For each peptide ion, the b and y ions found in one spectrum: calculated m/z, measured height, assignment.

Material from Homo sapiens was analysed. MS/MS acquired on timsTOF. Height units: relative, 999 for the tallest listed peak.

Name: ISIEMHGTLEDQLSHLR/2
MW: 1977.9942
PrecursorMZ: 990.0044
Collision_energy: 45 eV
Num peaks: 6
711.349 999 b(6)+
753.437 509 y(6)+
768.371 461 b(7)+
982.503 365 b(9)+
1110.590 788 y(9)+
1405.718 384 y(12)+

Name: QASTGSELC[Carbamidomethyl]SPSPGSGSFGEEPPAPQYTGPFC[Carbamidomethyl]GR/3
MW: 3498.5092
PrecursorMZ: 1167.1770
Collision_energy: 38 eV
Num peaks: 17
591.772 915 y(10)++
636.292 507 y(5)+
661.279 484 b(7)+
724.343 692 y(13)++
774.363 630 b(8)+
794.361 338 y(7)+
934.393 430 b(9)+
1021.425 361 b(10)+
1027.457 446 y(19)++
1118.478 254 b(11)+
1148.010 438 y(22)++
1182.536 999 y(10)+
1205.510 277 b(12)+
1302.563 561 b(13)+
1350.626 269 y(12)+
1363.584 461 y(26)++
1447.679 522 y(13)+

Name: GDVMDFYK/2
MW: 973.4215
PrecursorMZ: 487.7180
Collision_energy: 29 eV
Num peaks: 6
310.176 506 y(2)+
457.245 485 y(3)+
572.271 400 y(4)+
665.260 151 b(6)+
703.312 999 y(5)+
802.380 624 y(6)+

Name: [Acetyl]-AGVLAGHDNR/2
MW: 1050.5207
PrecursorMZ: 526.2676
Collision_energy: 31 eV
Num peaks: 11
270.145 192 b(3)+
289.162 596 y(2)+
383.229 431 b(4)+
404.189 408 y(3)+
454.266 220 b(5)+
541.248 543 y(4)+
598.269 999 y(5)+
669.306 579 y(6)+
763.373 468 b(8)+
782.390 372 y(7)+
881.459 168 y(8)+

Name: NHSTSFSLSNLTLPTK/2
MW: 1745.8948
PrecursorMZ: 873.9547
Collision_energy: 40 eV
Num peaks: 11
252.109 999 b(2)+
345.213 550 y(3)+
527.221 170 b(5)+
559.345 530 y(5)+
674.289 679 b(6)+
761.321 469 b(7)+
874.405 449 b(8)+
1220.688 299 y(11)+
1289.612 238 b(12)+
1408.768 401 y(13)+
1495.800 224 y(14)+